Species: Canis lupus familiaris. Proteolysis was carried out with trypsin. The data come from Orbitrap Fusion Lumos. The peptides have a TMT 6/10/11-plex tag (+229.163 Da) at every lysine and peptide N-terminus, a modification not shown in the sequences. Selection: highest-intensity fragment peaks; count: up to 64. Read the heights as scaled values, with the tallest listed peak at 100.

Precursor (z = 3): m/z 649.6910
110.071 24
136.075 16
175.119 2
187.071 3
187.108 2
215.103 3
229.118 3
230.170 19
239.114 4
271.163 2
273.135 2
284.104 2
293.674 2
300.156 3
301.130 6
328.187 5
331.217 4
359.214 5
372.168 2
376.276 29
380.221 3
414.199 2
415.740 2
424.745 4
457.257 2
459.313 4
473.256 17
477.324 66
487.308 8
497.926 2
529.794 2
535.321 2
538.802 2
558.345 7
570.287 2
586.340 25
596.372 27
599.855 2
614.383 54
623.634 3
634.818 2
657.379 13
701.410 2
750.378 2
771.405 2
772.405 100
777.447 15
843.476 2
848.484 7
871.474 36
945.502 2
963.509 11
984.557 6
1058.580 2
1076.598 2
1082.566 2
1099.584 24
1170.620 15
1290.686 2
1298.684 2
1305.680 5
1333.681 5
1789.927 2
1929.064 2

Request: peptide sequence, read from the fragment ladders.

Given a precursor m/z of 649.6910 and a charge of 3+, the neutral mass equals 1946.051 Da.

y ladder, starting at 19.018 for water plus a proton, read from the C-terminus:
y1 376.276: +357.258 = K(+229.16)
y2 477.324: +101.048 = T
y3 614.383: +137.059 = H
y4 777.447: +163.064 = Y
y5 848.484: +71.037 = A
y6 963.509: +115.025 = D
y7 1076.598: +113.089 = L/I
y9 1290.686: +214.088 = perhaps D + V (order unknown)
What is left from the last y ion to MH+: 656.37 = an unresolved gap

b ladder (N-terminus first), start = proton (1.007):
b1 359.214: +358.207 = E with the terminal +229.16
b2 473.256: +114.042 = N
b3 586.340: +113.084 = L/I
b4 657.379: +71.039 = A
b5 772.405: +115.026 = D
b6 871.474: +99.069 = V
b7 984.557: +113.083 = L/I
b8 1099.584: +115.027 = D
b9 1170.620: +71.036 = A
b10 1333.681: +163.061 = Y
From: last b ion; to: whole peptide (MH+ - H2O); difference: 595.37 = an unresolved gap

Peptide match ENIADVLDAYHTK; calc. mass 1946.051 Da. Note that the steps do not separate L from I.

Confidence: 0.99
Ion assignments:
376.28 y1+
477.32 y2+
614.38 y3+
777.45 y4+
848.48 y5+
424.75 y5++
963.51 y6+
1076.60 y7+
538.80 y7++
1290.69 y9+
359.21 b1+
473.26 b2+
586.34 b3+
657.38 b4+
772.41 b5+
871.47 b6+
984.56 b7+
1099.58 b8+
1170.62 b9+
1333.68 b10+
459.31 y2-H2O+
596.37 y3-H2O+
380.22 y4-H2O++
415.74 y5-H2O++
945.50 y6-H2O+
1058.58 y7-H2O+
529.79 y7-H2O++
1082.57 b8-NH3+
331.22 a1+
558.35 a3+
843.48 a6+
187.07 int(AD)
187.11 int(DV-CO)
215.10 int(DV)
229.12 int(LD)
239.11 int(HT)
273.14 int(YH-CO)
300.16 int(IAD)
301.13 int(YH)
328.19 int(DVL)
372.17 int(AYH)
414.20 int(NIAD)
110.07 Imm-H
136.08 Imm-Y
230.17 tag ion